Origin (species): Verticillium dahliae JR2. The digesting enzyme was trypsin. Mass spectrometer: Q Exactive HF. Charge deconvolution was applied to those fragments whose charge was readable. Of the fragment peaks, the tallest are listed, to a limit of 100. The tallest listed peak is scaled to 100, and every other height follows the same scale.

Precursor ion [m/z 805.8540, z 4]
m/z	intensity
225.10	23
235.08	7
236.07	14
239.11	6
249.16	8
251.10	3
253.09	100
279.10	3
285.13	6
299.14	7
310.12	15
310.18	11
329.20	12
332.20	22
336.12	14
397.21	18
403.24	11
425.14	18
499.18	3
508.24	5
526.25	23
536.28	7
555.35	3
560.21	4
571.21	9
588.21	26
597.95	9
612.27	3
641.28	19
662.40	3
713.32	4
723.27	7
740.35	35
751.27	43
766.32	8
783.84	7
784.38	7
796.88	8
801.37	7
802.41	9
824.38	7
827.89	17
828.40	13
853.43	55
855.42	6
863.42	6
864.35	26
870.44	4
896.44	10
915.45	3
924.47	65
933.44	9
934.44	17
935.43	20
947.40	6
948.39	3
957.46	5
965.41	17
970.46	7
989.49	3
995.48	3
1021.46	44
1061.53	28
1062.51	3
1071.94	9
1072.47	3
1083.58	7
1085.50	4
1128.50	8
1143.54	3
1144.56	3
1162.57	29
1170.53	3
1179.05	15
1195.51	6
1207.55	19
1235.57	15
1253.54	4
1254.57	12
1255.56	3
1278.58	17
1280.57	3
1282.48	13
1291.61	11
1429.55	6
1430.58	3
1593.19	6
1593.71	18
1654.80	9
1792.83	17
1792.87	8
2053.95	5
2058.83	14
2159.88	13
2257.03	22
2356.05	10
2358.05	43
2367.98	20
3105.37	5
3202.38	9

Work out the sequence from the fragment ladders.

The 4+ precursor ion, m/z 805.8540, has neutral mass 3219.387 Da.

The y ladder begins at 19.018 (water plus a proton) and is read from the C-terminus:
y2 310.18: +291.16 = possibly K + Y (order not shown)
y3 397.21: +87.03 = S
y4 526.25: +129.04 = E
y5 641.28: +115.03 = D
y6 740.35: +99.07 = V
y7 853.43: +113.08 = L/I
y8 924.47: +71.04 = A
y9 1061.53: +137.06 = H
y10 1162.57: +101.04 = T
y11 1291.61: +129.04 = E
y(n) 1654.80: +363.19 = a gap, not read here
y(n) 2053.95: +399.15 = a gap, not read here
y(n) 3105.37: +1051.42 = a gap, not read here
Step from the last y ion to MH+: 115.02 = D

The b series is read from the N-terminus and starts from a proton (1.007):
b2 253.09: +252.08 = possibly D + H (order not shown)
b3 310.12: +57.03 = G
b4 425.14: +115.02 = D
b5 588.21: +163.07 = Y
b6 751.27: +163.06 = Y
b7 864.35: +113.08 = L/I
b8 965.41: +101.06 = T
b(n) 1282.48: +317.07 = a gap, not read here
b(n) 1429.55: +147.07 = F
b(n) 2058.83: +629.28 = a gap, not read here
b(n) 2159.88: +101.05 = T
b(n) 2367.98: +208.10 = possibly A + H (order not shown)

b 253.09 plus y 3105.37 differs from the neutral mass plus two protons by 137.06 = H
b 965.41 plus y 2053.95 differs from the neutral mass plus two protons by 202.04 = possibly D + S (order not shown)
b 1282.48 plus y 2053.95 differs from the neutral mass plus two protons by 115.03 = D
b 1429.55 plus y 1654.80 differs from the neutral mass plus two protons by 137.05 = H

Partial sequence: DHGDYYLT[gap 202.04]DFH[gap 363.19]ETHALVDES[gap 291.16]. L = Leu or Ile.

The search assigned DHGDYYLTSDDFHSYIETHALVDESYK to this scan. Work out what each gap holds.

SD accounts for the 202.04 gap (calc. 202.059).
SYI accounts for the 363.19 gap (calc. 363.179).
YK accounts for the 291.16 gap (calc. 291.158).
Peptide mass: 3219.395 Da (calculated).

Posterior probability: 99%
Annotation:
a2: 225.10
b2-18: 235.08
internal TH: 239.11
internal SY: 251.10
b2: 253.09
internal DY: 279.10
internal FH: 285.13
b3: 310.12
y2: 310.18
internal GDY: 336.12
y3: 397.21
b4: 425.14
internal GDYY: 499.18
y4-18: 508.24
y4: 526.25
a5: 560.21
b5: 588.21
y15^3: 597.95
y5: 641.28
a6: 723.27
y6: 740.35
b6: 751.27
b19^3: 766.32
y13^2: 784.38
y7: 853.43
b7: 864.35
y15^2: 896.44
y8: 924.47
b8-18: 947.40
b8: 965.41
y9: 1061.53
y19^2: 1128.50
y10-18: 1144.56
y10: 1162.57
y20-17^2: 1170.53
y20^2: 1179.05
y21^2: 1235.57
b11: 1282.48
y11: 1291.61
b12: 1429.55
y14: 1654.80
y17: 2053.95
b17: 2058.83
b18: 2159.88
b20: 2367.98
y26: 3105.37